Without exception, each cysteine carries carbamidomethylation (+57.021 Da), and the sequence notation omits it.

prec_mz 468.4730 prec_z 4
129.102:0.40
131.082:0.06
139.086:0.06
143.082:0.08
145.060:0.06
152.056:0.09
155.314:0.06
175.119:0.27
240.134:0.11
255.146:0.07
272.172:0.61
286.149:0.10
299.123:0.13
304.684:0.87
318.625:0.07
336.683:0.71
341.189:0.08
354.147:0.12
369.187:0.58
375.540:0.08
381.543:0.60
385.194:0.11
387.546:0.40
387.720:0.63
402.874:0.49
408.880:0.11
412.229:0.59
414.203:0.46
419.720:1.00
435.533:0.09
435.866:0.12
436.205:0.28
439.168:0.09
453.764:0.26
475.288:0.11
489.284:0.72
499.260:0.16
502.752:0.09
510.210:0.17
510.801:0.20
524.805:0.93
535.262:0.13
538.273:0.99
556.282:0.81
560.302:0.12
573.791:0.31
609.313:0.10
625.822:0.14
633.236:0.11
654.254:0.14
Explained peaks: 175.119 (y1 +R) | 272.172 (y2 +P) | 439.168 (y3 +S[+79.9663]) | 510.210 (y4 +A) | 299.123 (y5++ +S) | 654.254 (y6 +G) | 502.752 (b10++) | 538.273 (b11++ +A) | 573.791 (b12++ +A) | 609.313 (b13++ +A) | 341.189 (y3-H3PO4) | 412.229 (y4-H3PO4) | 499.260 (y5-H3PO4) | 556.282 (y6-H3PO4) | 318.625 (y6-H2O++) | 354.147 (y7-H2O++) | 385.194 (y9-H3PO4++) | 255.146 (b3-H3PO4) | 453.764 (b10-H3PO4++) | 489.284 (b11-H3PO4++) | 524.805 (b12-H3PO4++) | 143.082 (int(AA)) | 145.060 (int(GS)) | 240.134 (int(PAA))
ID: KGS[+79.9663]GKRPAAAAAAGSAS[+79.9663]PR, 99%
Modified residues: phosphorylation on S3 and phosphorylation on S17; Monoisotopic mass: 1869.8612 Da; Precursor error: +0.9 ppm; Cleavages seen: 9 of 18; Protein's organism: Homo sapiens; Observed mass: 1869.863 Da

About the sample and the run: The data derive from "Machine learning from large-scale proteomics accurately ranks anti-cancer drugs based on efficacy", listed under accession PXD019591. This sample is of Homo sapiens origin. Proteomic and phosphoproteomic profiling of a panel of AML, esophageal and hepatocellular carcinoma cell lines, each grown in three independent cultures, to train a machine learning model that ranks anti-cancer drugs by efficacy. Runs are basal profiles without drug treatment. Conditions of this sample: material: cancer cell line. Protein digestion was performed with trypsin. Source instrument: Q Exactive Plus.